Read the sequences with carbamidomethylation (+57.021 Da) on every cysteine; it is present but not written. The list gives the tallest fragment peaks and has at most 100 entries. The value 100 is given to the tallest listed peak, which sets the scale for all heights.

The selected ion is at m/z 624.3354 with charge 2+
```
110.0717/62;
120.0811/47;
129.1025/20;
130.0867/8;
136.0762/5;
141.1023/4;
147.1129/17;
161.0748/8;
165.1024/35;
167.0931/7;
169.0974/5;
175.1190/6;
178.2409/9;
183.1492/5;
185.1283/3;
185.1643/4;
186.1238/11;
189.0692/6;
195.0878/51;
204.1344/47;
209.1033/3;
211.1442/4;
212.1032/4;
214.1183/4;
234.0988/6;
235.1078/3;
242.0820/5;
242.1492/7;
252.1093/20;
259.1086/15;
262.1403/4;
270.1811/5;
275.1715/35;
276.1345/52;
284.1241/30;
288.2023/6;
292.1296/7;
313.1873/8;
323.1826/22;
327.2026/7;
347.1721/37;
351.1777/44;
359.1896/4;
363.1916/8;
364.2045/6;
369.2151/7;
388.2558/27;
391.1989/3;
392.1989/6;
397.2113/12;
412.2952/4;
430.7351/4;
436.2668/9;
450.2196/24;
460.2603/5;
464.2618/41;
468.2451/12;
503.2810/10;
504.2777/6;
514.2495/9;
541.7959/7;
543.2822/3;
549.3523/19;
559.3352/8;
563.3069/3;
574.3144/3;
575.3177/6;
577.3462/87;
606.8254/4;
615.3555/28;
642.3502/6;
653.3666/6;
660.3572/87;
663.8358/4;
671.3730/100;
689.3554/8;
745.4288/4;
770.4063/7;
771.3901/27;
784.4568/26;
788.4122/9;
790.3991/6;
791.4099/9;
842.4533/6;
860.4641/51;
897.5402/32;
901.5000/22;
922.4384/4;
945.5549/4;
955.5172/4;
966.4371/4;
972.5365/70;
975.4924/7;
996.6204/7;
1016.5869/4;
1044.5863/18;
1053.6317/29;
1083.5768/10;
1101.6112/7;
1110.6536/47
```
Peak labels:
| m/z | ion |
|---|---|
| 120.0811 | immonium F |
| 129.1025 | y1-18 |
| 130.0867 | y1-17 |
| 147.1129 | y1 |
| 259.1086 | b2-17 |
| 262.1403 | y2 |
| 276.1345 | b2 |
| 313.1873 | internal QAL |
| 347.1721 | b3 |
| 363.1916 | y3 |
| 450.2196 | y4 |
| 460.2603 | b4 |
| 514.2495 | internal PISTD |
| 541.7959 | y10-18^2 |
| 563.3069 | y5 |
| 642.3502 | y6-18 |
| 660.3572 | y6 |
| 770.4063 | y7-18 |
| 771.3901 | y7-17 |
| 788.4122 | y7 |
| 901.5000 | y8 |
| 955.5172 | y9-17 |
| 972.5365 | y9 |
| 1083.5768 | y10-17 |
Likeliest peptide: FQALQPISTDK
ID confidence: secure, 99%
Other contenders: n/a
Mods: none | Formula: C56H90N14O18 | Precursor error: +0.4 ppm | Matched intensity: 30% | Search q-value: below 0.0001 | Precursor neutral mass: 1246.656 Da | Stretches of unproven order: F1-Q2
Further peaks fit a co-eluting peptide: HGGVLLPADLAGK [z=2] - b2 195.0878, y2 204.1344, b3 252.1093, y3 275.1715, b4 351.1777, y4 388.2558, b5 464.2618, y5 503.2810, b6 577.3462, y7 671.3730, y8 784.4568, b9 860.4641, y9 897.5402, b11 1044.5863, y11 1053.6317, b12 1101.6112, y12 1110.6536

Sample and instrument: Source organism: Moorella thermoacetica ATCC 39073. Digestion enzyme: trypsin. Acquisition details: instrument Orbitrap Fusion Lumos, fragmentation HCD.